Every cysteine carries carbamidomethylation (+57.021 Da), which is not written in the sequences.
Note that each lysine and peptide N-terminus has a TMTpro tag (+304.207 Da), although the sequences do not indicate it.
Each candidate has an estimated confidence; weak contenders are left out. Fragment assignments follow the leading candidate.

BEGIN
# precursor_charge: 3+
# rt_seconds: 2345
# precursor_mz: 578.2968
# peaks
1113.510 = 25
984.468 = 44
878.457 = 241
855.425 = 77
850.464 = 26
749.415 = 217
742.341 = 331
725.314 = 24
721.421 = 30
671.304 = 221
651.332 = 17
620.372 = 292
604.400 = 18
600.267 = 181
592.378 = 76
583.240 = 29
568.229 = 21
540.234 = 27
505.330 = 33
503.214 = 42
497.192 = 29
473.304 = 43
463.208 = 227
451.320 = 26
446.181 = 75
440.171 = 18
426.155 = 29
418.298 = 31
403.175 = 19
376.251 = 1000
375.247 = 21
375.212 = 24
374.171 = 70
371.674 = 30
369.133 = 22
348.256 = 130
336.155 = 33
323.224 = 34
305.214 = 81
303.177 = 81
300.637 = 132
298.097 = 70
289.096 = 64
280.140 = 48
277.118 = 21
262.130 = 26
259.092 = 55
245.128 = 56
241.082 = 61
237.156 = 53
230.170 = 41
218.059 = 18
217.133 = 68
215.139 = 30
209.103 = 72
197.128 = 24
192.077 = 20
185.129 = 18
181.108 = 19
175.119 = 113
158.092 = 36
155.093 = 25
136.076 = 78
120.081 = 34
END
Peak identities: y1 +R at 175.119; y3 +GA at 303.177; y4 +C at 463.208; y5 +H at 600.267; y5++ at 300.637; y6 +A at 671.304; y6++ at 336.155; y7 +A at 742.341; y7++ at 371.674; y8 +I at 855.425; y9 +E at 984.468; y10 +E at 1113.510; b1 +A at 376.251; b2 +P at 473.304; b3 +F at 620.372; b4 +E at 749.415; b5 +E at 878.457; y1-NH3 at 158.092; y4-NH3 at 446.181; y5-NH3 at 583.240; y7-NH3 at 725.314; a1 at 348.256; a3 at 592.378; a4 at 721.421; a5 at 850.464; internal AH-CO at 181.108; internal IA at 185.129; internal AH at 209.103; internal PF-CO at 217.133; internal CG at 218.059; internal EE-H2O at 241.082; internal PF at 245.128; internal EE at 259.092; internal FE at 277.118; internal AAH at 280.140; internal CGA at 289.096; internal HC at 298.097; internal AHC at 369.133; internal PFE at 374.171; internal AHCG at 426.155; internal AAHC at 440.171; internal PFEE at 503.214; immonium F at 120.081; cleaved tag at 305.214
Sequence: APFEEIAAHCGAR (0.99)
Formula: C69[13C]7H118N20[15N]2O22S | Theoretical neutral mass: 1731.8687 Da | Mass error: -0.1 ppm | Backbone bonds with an ion: 11 of 12 | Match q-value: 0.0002 | From protein: EFR3 homolog B (Efr3b, A0A8I5ZM57) | Location: 754-766 | Protein's organism: Rattus norvegicus | Precursor neutral mass: 1731.869 Da | Stretches of unproven order: G11-A12

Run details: The sample was taken from Rattus norvegicus. Experimental condition: material: whole brain. Enzyme used for proteolysis: trypsin. Data were collected with HCD fragmentation on Orbitrap Fusion.